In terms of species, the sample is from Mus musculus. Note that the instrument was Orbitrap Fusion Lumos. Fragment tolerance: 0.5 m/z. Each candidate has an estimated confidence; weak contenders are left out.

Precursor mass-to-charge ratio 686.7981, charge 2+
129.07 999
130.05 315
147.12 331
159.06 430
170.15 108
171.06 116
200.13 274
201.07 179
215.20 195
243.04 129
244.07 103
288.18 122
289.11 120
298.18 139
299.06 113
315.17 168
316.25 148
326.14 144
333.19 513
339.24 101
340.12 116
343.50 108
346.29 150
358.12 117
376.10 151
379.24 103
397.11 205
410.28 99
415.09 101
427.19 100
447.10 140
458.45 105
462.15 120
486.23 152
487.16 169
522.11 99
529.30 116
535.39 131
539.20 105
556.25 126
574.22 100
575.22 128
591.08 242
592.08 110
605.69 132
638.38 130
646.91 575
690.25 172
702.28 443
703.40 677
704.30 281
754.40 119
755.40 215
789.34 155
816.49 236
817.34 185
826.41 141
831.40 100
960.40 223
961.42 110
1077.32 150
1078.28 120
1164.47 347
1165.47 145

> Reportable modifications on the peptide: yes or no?
Yes, report phosphorylation on S2.

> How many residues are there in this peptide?
11 residues long.

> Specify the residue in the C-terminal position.
Residue: lysine (K).

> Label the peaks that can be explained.
147.12 [y1] | 333.19 [y2] | 462.15 [y3] | 591.08 [y4] | 690.25 [y5] | 789.34 [y6] | 1077.32 [y9] | 539.20 [y9++] | 129.07 [y1-H2O] | 315.17 [y2-H2O] | 358.12 [b4-H3PO4] | 486.23 [b5-H3PO4] | 159.06 [W immonium] | 592.08 [y4 iso1] | 1078.28 [y9 iso1]

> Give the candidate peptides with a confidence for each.
KS(ph)CGQVVEEWK
Estimated probability: 0.90
Not ruled out: none in contention

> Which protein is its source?
Sodium/potassium-transporting ATPase subunit beta-2 (Atp1b2, P14231), residues 8 to 18.

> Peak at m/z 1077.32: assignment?
The peak at m/z 1077.32 belongs to y9, i.e. the last 9 residues (CGQVVEEWK), charge 1+.

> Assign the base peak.
Peak m/z 129.07 -> y1-H2O: the last residue (K), charge 1+ after loss of water.

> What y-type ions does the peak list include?
y1, y2, y3, y4, y5, y6 and y9.